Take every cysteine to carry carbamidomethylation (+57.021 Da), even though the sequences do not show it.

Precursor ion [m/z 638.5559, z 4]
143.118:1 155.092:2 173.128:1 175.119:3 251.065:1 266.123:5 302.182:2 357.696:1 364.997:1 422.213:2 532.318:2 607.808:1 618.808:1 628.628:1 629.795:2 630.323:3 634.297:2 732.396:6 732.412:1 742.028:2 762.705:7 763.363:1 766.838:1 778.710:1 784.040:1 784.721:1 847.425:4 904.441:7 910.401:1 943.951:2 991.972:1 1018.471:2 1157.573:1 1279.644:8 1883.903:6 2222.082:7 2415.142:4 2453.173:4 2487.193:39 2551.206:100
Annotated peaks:
175.119	y1 +R
532.318	y4 +QSK(+14.02)
302.182	y5^2 +A
732.396	y6 +E
847.425	y7 +D
904.441	y8 +G
1883.903	y17
628.628	y17^3
991.972	y18^2 +V
762.705	y21^3 +GVM(+15.99)
266.123	b2 +HQ
422.213	b4 +GV
910.401	b17^2
357.696	y6-H2O^2
618.808	y11-NH3^2
2222.082	y21-CH4SO
634.297	parent-NH3^4
2551.206	parent
Ranking:
1. HQGVM(+15.99)VGMGQK(+14.02)DSYVGDEAQSK(+14.02)R [25%]
2. HQGVM(+15.99)VGMGQKD(+14.02)SYVGDEAQSK(+14.02)R [10%]
Precursor neutral mass: 2550.194 Da

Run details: Derived from Homo sapiens. The protease used was trypsin. MS/MS acquired on Q Exactive.